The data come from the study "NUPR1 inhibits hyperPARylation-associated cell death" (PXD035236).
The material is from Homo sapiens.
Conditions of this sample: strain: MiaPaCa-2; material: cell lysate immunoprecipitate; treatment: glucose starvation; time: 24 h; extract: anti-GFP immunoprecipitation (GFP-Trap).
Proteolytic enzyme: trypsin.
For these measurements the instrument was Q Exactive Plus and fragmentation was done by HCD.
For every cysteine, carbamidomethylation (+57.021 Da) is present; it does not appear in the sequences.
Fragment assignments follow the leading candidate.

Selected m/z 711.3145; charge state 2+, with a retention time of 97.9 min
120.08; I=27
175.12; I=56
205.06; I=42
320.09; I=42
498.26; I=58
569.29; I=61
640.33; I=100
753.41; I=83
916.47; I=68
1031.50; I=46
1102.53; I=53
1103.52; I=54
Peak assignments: 175.12 [y1], 205.06 [b2], 320.09 [b3], 498.26 [y3], 569.29 [y4], 640.33 [y5], 753.41 [y6], 916.47 [y7], 1031.50 [y8], 1102.53 [y9]
Candidate peptides:
* M[+15.9949]GDADYLAAWHR (confidence 99%)
Formula: C62H88N18O19S; Error: -3.5 ppm; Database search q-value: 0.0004; Taxon: Homo sapiens; Neutral mass: 1420.614 Da; Stretches of unproven order: M1-G2, W10-H11